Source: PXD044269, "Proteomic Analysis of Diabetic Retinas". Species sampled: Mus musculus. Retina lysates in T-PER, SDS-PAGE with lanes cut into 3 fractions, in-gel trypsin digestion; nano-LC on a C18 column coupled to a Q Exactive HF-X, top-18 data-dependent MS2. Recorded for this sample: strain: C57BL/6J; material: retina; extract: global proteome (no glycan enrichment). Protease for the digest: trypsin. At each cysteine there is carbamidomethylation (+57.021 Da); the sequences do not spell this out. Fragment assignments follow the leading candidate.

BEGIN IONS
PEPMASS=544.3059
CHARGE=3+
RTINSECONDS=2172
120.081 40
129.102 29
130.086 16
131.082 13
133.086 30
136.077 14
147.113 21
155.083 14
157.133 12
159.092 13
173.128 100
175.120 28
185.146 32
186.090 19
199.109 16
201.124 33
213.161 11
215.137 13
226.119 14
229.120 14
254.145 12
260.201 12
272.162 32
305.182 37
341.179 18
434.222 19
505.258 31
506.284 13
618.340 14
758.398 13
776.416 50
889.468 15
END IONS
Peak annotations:
ion	m/z
y1-H2O	129.10
y1-NH3	130.09
y1	147.11
a2	173.13
b2	201.12
internal-VI	213.16
internal-LSA	272.16
y3	305.18
b4-H2O	341.18
y4	434.22
y5	505.26
y6	618.34
y8-H2O	758.40
y8	776.42
Proposed peptide: SLSALGNVISALAEGTK
Confidence: high, 90%
Alternative assignments: none
PTMs: none | Molecular formula: C70H123N19O25 | Monoisotopic mass: 1629.8938 Da | Explained intensity: 57% | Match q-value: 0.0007 | Measured neutral mass: 1629.896 Da | Order not fixed by the main ion series: S1-L2, S3-I9, S10-A11, G15-T16